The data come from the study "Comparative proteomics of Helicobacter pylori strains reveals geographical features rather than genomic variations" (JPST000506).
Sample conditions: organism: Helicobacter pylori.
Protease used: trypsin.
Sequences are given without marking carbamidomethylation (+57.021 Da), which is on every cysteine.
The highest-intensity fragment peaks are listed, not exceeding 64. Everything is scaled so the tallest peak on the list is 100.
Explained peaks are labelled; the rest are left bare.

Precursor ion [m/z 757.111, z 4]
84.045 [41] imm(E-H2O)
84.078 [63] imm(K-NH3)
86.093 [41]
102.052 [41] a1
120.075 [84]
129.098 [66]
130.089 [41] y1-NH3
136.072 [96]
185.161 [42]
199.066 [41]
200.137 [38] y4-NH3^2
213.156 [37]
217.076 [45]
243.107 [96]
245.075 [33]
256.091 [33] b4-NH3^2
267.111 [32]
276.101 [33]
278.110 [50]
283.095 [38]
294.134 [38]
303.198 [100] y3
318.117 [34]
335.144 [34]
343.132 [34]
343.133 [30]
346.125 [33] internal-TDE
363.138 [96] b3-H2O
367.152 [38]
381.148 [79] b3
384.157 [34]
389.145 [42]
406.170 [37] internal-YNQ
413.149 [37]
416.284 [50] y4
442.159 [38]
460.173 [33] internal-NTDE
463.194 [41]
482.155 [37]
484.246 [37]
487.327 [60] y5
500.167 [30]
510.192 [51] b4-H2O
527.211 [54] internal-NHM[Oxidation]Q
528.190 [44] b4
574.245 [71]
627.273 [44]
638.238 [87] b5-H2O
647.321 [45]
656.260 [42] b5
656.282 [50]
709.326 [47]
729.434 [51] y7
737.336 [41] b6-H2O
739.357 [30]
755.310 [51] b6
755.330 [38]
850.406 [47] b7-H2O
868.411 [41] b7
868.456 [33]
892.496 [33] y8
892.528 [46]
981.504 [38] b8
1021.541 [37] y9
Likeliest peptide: ENHM[Oxidation]QVLLEGNTDEFGSSEYNQALGVK, probability 90%
Calculated mass: 3024.3771 Da
Explained intensity: 45%
Bond coverage: 12 of 26
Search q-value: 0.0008
Observed mass: 3024.415 Da